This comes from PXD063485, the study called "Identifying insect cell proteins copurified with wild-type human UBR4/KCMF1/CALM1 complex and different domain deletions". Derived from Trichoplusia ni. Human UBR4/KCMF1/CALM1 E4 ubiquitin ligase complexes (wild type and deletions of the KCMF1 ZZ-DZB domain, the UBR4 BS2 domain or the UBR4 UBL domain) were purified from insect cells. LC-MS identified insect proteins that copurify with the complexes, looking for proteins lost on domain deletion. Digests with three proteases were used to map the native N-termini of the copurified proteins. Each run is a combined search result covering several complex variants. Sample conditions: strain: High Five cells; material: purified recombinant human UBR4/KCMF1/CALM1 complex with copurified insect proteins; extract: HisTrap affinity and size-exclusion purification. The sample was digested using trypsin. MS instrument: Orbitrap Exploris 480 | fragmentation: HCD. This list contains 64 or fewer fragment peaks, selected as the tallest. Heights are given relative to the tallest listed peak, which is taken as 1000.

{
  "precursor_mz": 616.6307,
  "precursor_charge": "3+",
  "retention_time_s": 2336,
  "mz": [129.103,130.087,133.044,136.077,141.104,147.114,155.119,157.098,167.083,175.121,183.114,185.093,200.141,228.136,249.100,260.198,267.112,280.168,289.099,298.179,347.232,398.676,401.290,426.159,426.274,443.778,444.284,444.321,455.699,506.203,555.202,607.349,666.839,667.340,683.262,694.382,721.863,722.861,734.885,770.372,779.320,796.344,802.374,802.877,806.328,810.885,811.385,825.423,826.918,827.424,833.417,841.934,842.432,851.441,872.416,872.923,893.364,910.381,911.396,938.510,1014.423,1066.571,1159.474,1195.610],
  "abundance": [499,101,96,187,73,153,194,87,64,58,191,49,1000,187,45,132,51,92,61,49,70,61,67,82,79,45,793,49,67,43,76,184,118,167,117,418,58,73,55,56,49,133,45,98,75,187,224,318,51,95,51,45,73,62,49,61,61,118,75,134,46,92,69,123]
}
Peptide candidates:
1. NLC[+57.0215]QHEQIMSYPSLK [0.99]
Modified residues: carbamidomethylation on C3
Calculated mass: 1846.8706 Da
Precursor mass error: -0.2 ppm
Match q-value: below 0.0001
Precursor neutral mass: 1846.870 Da
Order not fixed by the main ion series: N1-L2, C3-Q4
Labelled peaks: 200.14 -> a2, 444.28 -> y4, 129.10 -> y1-H2O, 694.38 -> y6, 825.42 -> y7, 811.39 -> y13^2+ iso1, 136.08 -> imm. Y, 228.14 -> b2, 810.89 -> y13^2+, 607.35 -> y5, 667.34 -> y11^2+ iso1, 147.11 -> y1, 938.51 -> y8, 260.20 -> y2, 1195.61 -> y10, 666.84 -> y11^2+, 130.09 -> y1-NH3, 133.04 -> imm. C(cam), 280.17 -> int. PSL-H2O, 1066.57 -> y9, 157.10 -> int. PS-CO, 426.16 -> int. C[+57.0215]QH, 426.27 -> y4-H2O, 555.20 -> int. C[+57.0215]QHE, 347.23 -> y3, 455.70 -> b7^2+, 167.08 -> int. PS-H2O, 289.10 -> int. C[+57.0215]Q, 893.36 -> b7-NH3, 721.86 -> y12-H2O^2+, 267.11 -> int. HE, 298.18 -> int. PSL, 185.09 -> int. PS, 802.37 -> y13-NH3^2+, 249.10 -> int. HE-H2O